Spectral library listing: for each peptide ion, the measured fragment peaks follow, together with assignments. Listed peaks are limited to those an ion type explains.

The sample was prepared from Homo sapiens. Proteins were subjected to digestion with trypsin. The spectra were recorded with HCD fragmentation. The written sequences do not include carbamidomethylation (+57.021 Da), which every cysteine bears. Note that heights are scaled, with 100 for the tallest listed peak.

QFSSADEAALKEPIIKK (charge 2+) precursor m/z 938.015
1599.897		17 (y15)
1512.877		5 (y14)
1487.741		5 (b14)
1354.783		13 (y12)
1260.580		7 (b12-17)
1239.771		8 (y11)
1110.734		14 (y10)
1039.689		20 (y9)
1002.455		5 (b10-18)
969.649		5 (y8 13C)
968.654		5 (y8)
929.507		100 (parent-17^2)
929.005		32 (parent-18^2)
890.353		7 (b9-17)
855.955		5 (b16-18^2)
855.570		7 (y7)
819.327		4 (b8-17)
818.335		4 (b8-18)
800.957		7 (y15^2 13C)
800.450		6 (y15^2)
727.471		17 (y6)
620.389		4 (y11^2)
619.236		4 (b6-17)
618.252		6 (b6-18)
598.431		32 (y5)
388.292		6 (y3)
361.135		4 (int(SSAD))
346.141		3 (b3-17)
276.135		8 (b2)
275.208		22 (y2)
259.110		4 (b2-17)
248.140		14 (a2)
242.186		13 (int(LK))
147.113		5 (y1)
129.102		25 (y1-18)
Probability correct: 0.99

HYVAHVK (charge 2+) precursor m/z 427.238
716.407		11 (y6)
608.293		14 (b5)
580.299		9 (a5)
553.347		8 (y5)
471.235		28 (b4)
454.277		5 (y4)
443.240		6 (a4)
407.239		5 (int(VAHV))
400.196		6 (b3)
383.240		5 (y3)
382.189		5 (b3-18)
308.172		12 (int(VAH))
304.651		18 (b5^2)
301.129		13 (b2)
273.135		18 (a2)
246.181		8 (y2)
237.135		6 (int(HV))
209.139		2 (int(HV-28))
209.104		9 (int(AH))
181.108		4 (int(AH-28))
147.113		24 (y1)
136.076		3 (immonium Y)
130.086		18 (y1-17)
129.102		35 (y1-18)
110.072		100 (immonium H)
Probability correct: 0.99

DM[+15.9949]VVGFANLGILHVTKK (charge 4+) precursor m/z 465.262
725.459		10 (y6)
612.383		9 (y5)
518.229		8 (b5)
475.322		7 (y4)
448.282		19 (y8^2)
376.254		7 (y3)
363.235		6 (y6^2)
362.136		11 (b3)
275.206		5 (y2)
263.069		20 (b2)
147.113		19 (y1)
130.086		18 (y1-17)
129.102		52 (y1-18)
120.081		100 (immonium F)
110.071		21 (immonium H)
Probability correct: 0.99